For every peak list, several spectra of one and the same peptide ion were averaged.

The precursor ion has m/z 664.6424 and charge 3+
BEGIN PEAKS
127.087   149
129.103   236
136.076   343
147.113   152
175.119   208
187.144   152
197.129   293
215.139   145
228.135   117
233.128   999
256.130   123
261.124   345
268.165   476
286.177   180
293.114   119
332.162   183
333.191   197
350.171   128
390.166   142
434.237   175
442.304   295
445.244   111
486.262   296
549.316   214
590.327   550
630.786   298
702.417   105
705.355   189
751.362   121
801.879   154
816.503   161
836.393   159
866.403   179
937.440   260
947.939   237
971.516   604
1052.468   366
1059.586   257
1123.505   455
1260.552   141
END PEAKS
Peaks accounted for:
  175.119 y1
  333.191 y3
  434.237 y4
  590.327 y6
  705.355 y7
  836.393 y8
  937.440 y9
  1052.468 y10
  1123.505 y11
  630.786 y12++
  751.362 y15++
  801.879 y16++
  866.403 y17++
  947.939 y18++
  261.124 b2
  390.166 b3
  233.128 a2
  187.144 internal-TL-CO
  197.129 internal-TL-H2O
  215.139 internal-TL
  293.114 internal-YE
  136.076 immonium Y
Plausible peptides:
1) PYETLGAHADTMDGVTGTR - very high
Modified residues: none; Calculated monoisotopic mass: 1990.9055 Da; Explained intensity: 61%; Bond coverage: 14 of 18; Protein match: 1,4-alpha-glucan branching enzyme GlgB (glgB, P07762); Organism: Escherichia coli; Order taken from the database: L5-A7, G14-V15, G17-T18

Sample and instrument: Material from Escherichia coli was analysed. Ion dissociation was performed by HCD.